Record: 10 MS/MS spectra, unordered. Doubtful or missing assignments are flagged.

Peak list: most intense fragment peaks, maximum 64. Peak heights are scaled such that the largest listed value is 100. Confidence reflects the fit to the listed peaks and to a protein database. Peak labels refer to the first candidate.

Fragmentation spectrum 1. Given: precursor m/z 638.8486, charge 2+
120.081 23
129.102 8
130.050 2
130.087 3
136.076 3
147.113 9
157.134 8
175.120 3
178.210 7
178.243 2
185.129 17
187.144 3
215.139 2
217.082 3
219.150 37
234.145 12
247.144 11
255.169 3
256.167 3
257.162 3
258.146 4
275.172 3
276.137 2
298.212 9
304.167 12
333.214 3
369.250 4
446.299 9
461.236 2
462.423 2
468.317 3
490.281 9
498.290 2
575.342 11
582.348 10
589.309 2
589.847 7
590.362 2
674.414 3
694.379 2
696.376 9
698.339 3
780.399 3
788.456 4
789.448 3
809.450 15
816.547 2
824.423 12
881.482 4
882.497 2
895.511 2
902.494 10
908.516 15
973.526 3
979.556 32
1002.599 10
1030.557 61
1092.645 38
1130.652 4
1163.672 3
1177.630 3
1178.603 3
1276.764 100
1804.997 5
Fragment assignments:
147.113 y1
234.145 y2
333.214 y3
446.299 y4
575.342 y5
674.414 y6
788.456 y7
902.494 y8
973.526 y9
1030.557 y10
1177.630 y11
589.309 y11++
247.144 b2
304.167 b3
129.102 y1-H2O
130.087 y1-NH3
219.150 a2
276.137 int(FGA)
120.081 immonium F
Interpretation: VFGANNVELVSK, 0.99
Calculated monoisotopic mass: 1275.6823 Da | Cleavages seen: 11 of 11 | Precursor neutral mass: 1275.683 Da

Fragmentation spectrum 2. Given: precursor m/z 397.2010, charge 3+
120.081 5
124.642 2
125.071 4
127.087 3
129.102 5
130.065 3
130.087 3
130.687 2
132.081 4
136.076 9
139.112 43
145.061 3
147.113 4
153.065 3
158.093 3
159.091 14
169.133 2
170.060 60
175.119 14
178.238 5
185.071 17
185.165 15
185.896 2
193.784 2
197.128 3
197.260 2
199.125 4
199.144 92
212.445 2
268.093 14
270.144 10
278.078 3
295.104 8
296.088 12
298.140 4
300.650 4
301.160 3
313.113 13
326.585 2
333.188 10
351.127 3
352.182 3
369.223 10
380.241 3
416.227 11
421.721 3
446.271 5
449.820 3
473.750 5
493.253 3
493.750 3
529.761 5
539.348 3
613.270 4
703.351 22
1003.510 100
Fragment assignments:
175.119 y1
333.188 y3
446.271 y4
703.351 y6
352.182 y6++
473.750 y8++
1003.510 y9
158.093 y1-NH3
421.721 y7-NH3++
493.253 y9-H2O++
493.750 y9-NH3++
301.160 int(GSR)
159.091 immonium W
Interpretation: WGSRPC[Carbamidomethyl]LGTR, 0.99
Calculated monoisotopic mass: 1188.5822 Da | Cleavages seen: 6 of 9 | Precursor neutral mass: 1188.581 Da

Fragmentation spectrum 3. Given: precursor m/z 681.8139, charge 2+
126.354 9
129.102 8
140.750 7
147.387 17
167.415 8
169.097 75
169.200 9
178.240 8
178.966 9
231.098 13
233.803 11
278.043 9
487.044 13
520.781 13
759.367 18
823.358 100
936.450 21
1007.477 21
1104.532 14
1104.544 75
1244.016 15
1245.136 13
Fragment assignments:
823.358 y8
936.450 y9
1007.477 y10
1104.532 y11
129.102 y1-H2O
759.367 y8-CH4SO
231.098 a2
Interpretation: EEPAISM[Oxidation]DVNGGK, 0.90
Calculated monoisotopic mass: 1361.6133 Da | Cleavages seen: 4 of 12 | Precursor neutral mass: 1361.613 Da

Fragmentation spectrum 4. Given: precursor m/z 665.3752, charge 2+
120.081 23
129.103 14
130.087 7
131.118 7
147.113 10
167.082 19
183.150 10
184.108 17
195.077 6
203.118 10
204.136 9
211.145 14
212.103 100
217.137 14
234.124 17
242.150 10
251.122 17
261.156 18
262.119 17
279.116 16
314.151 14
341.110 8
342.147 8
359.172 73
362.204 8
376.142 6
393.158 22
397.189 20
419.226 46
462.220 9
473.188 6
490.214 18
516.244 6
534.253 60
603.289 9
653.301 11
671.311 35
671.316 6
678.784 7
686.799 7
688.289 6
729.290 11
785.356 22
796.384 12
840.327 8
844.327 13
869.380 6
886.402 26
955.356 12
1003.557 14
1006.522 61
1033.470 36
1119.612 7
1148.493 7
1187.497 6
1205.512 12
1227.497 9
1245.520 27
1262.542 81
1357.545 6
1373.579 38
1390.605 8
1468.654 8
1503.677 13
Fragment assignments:
796.384 y6
1006.522 y8
1119.612 y9
211.145 b2
183.150 a2
Interpretation: IPLPLTVEEYR, 0.70
Precursor neutral mass: 1328.736 Da

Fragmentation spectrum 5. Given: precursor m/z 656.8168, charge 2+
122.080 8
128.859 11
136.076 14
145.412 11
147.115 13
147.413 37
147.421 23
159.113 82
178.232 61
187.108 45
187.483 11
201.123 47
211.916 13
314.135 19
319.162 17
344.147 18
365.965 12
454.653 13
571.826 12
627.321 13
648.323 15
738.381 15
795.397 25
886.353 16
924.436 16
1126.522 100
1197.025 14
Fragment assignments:
147.115 y1
319.162 y3
648.323 y6
795.397 y7
924.436 y8
1126.522 y10
187.108 b2
159.113 a2
201.123 int(VT)
Interpretation: SVTTEFSEIGDK, 0.99
Calculated monoisotopic mass: 1311.6194 Da | Cleavages seen: 6 of 11 | Precursor neutral mass: 1311.619 Da

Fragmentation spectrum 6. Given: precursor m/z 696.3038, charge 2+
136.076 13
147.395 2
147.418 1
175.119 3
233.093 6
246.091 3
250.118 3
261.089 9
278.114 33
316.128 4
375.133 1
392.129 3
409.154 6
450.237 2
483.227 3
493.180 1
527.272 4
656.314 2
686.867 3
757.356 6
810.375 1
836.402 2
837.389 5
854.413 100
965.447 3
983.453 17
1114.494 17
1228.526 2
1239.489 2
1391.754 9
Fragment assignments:
175.119 y1
527.272 y4
656.314 y5
757.356 y6
854.413 y7
983.453 y8
1114.494 y9
278.114 b2
409.154 b3
836.402 y7-H2O
837.389 y7-NH3
965.447 y8-H2O
483.227 y8-H2O++
261.089 b2-NH3
392.129 b3-NH3
250.118 a2
246.091 int(NM)
375.133 int(NME)
136.076 immonium Y
Interpretation: YNMEPTETNHR, 0.99
Calculated monoisotopic mass: 1390.5936 Da | Cleavages seen: 7 of 10 | Precursor neutral mass: 1390.593 Da

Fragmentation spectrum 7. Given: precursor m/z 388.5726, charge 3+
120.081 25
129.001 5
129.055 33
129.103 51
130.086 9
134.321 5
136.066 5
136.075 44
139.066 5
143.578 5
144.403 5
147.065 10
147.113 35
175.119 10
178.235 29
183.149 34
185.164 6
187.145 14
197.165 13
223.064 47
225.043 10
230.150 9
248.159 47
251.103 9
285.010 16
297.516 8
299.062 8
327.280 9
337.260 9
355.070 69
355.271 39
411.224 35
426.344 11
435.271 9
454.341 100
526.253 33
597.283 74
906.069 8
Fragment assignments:
147.113 y1
248.159 y2
411.224 y3
526.253 y4
597.283 y5
355.271 b3
454.341 b4
129.103 y1-H2O
130.086 y1-NH3
230.150 y2-H2O
337.260 b3-H2O
327.280 a3
426.344 a4
136.075 immonium Y
Interpretation: KLIVIADYTK, 0.99
Calculated monoisotopic mass: 1162.6962 Da | Cleavages seen: 7 of 9 | Precursor neutral mass: 1162.696 Da

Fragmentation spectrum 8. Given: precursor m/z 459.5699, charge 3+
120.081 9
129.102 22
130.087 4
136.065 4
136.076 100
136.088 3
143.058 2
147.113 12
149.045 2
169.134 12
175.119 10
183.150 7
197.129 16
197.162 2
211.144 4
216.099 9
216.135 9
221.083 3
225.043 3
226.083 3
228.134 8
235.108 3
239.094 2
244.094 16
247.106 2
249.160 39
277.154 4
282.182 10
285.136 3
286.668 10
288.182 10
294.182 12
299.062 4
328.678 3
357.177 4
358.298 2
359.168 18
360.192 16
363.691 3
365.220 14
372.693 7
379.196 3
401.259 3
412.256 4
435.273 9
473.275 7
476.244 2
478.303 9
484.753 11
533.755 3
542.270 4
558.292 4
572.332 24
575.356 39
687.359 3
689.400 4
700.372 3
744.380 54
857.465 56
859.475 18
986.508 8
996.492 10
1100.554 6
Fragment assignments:
175.119 y1
435.273 y3
572.332 y4
286.668 y4++
687.359 y5
744.380 y6
372.693 y6++
857.465 y7
986.508 y8
1100.554 y9
277.154 b2
363.691 y6-H2O++
484.753 y8-H2O++
542.270 y9-NH3++
249.160 a2
216.099 int(NE-CO)
226.083 int(NE-H2O)
228.134 int(LN)
244.094 int(NE)
285.136 int(HF)
357.177 int(LNE)
120.081 immonium F
136.076 immonium Y
Interpretation: YLNELGDHFLR, 0.99
Calculated monoisotopic mass: 1375.6884 Da | Cleavages seen: 8 of 10 | Precursor neutral mass: 1375.688 Da

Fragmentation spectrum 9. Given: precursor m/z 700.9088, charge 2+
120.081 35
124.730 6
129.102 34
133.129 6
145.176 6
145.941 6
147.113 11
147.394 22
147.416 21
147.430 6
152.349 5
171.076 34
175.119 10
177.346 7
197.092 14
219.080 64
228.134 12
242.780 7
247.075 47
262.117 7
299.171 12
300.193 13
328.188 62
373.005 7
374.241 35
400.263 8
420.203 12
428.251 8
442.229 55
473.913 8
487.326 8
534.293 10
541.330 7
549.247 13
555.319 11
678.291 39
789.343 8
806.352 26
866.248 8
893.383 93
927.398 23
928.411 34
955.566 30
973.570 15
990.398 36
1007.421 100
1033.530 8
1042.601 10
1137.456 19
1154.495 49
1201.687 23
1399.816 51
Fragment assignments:
147.113 y1
534.293 y5
973.570 y9
1201.687 y11
428.251 b4
328.188 b6++
129.102 y1-H2O
955.566 y9-H2O
Interpretation: KAEVVQVITNTAK, 0.90
Calculated monoisotopic mass: 1399.8035 Da | Cleavages seen: 5 of 12 | Precursor neutral mass: 1399.803 Da

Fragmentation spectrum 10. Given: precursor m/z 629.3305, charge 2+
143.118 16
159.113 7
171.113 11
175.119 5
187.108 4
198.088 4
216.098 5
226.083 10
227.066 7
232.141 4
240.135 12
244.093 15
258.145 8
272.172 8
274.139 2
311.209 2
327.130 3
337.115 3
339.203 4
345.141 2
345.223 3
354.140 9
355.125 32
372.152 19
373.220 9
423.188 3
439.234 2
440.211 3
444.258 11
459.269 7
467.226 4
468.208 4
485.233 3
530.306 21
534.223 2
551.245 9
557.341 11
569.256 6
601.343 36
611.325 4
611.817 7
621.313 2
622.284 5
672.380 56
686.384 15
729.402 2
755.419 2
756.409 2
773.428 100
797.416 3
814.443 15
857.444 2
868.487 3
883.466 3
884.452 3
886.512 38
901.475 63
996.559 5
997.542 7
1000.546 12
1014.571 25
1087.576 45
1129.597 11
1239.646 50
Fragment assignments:
175.119 y1
232.141 y2
345.223 y3
459.269 y4
530.306 y5
601.343 y6
672.380 y7
773.428 y8
886.512 y9
1014.571 y10
1129.597 y11
244.093 b2
372.152 b3
485.233 b4
755.419 y8-H2O
996.559 y10-H2O
997.542 y10-NH3
226.083 b2-H2O
227.066 b2-NH3
354.140 b3-H2O
355.125 b3-NH3
467.226 b4-H2O
468.208 b4-NH3
569.256 b5-NH3
216.098 a2
143.118 int(LG-CO)
171.113 int(LG)
Interpretation: QDQLTAAANLGR, 0.99
Calculated monoisotopic mass: 1256.6473 Da | Cleavages seen: 11 of 11 | Precursor neutral mass: 1256.646 Da

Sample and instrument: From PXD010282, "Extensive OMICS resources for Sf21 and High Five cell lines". Organisms in this study: Spodoptera frugiperda and Trichoplusia ni. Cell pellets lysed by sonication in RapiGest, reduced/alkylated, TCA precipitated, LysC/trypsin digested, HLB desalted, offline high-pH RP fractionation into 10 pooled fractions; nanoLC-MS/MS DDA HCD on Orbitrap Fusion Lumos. The sample was digested using trypsin. The peak lists were processed by MaxQuant, which moves fragments of known charge to their 1+ m/z.